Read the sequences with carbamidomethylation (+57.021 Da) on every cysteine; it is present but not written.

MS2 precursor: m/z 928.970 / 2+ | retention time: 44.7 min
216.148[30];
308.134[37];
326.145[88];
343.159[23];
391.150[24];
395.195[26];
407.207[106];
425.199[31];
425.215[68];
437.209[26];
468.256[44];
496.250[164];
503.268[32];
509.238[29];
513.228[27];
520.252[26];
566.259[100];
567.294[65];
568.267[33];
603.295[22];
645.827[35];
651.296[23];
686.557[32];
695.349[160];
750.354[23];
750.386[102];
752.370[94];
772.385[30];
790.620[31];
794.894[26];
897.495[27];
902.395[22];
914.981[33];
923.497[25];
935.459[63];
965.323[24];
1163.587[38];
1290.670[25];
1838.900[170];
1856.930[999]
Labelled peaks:
- 395.195: y3
- 509.238: y4
- 566.259: y5
- 750.386: y7
- 935.459: y9
- 645.827: y13^2
- 326.145: b3
- 425.215: b4
- 496.250: b5
- 567.294: b6
- 695.349: b7
- 752.370: b8
- 308.134: b3-18
- 407.207: b4-18
- 468.256: a5
- 1856.930: prec
Interpretation: SHTVAAQGGINAALGNM(+15.99)TK, 0.99
Modified residues: oxidation on M17; Calculated mass: 1855.9210 Da; Share of listed intensity explained: 73%; Backbone bonds with an ion: 11 of 18; Neutral mass: 1855.925 Da; Order not fixed by the main ion series: S1-T3, G9-I10, N11-A12, A13-L14, M17-K19

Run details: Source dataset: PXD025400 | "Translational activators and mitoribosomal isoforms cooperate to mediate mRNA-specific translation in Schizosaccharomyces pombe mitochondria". The origin of the sample is Schizosaccharomyces pombe 927. Recorded for this sample: material: mitochondria; extract: anti-cMyc immunoprecipitate. Proteins were subjected to digestion with trypsin. The instrument used was timsTOF Pro.